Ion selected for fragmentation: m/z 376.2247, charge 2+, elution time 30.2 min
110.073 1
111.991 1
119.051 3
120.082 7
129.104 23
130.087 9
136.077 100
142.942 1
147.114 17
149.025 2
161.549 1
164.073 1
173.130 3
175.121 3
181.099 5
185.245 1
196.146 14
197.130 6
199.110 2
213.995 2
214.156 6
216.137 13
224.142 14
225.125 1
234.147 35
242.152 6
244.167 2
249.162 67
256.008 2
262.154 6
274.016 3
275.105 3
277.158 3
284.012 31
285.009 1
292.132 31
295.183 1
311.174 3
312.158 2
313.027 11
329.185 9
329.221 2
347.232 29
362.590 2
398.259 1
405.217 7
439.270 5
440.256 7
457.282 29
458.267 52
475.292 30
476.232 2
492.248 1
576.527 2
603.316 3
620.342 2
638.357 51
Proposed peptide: LYQLSK
ID confidence: 0.50
Other contenders: IYQISK - 0.50
Observed mass: 750.435 Da
Matched peaks under the best match:
147.114 → y1
234.147 → y2
347.232 → y3
475.292 → y4
638.357 → y5
277.158 → b2
405.217 → b3
129.104 → y1-18
130.087 → y1-17
216.137 → y2-18
329.221 → y3-18
457.282 → y4-18
458.267 → y4-17
620.342 → y5-18
249.162 → a2
214.156 → QL-28 internal
242.152 → QL internal
292.132 → YQ internal
311.174 → QLS-18 internal
329.185 → QLS internal
492.248 → YQLS internal
136.077 → Y immonium

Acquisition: Sample species: Homo sapiens. Fragmentation mode: HCD.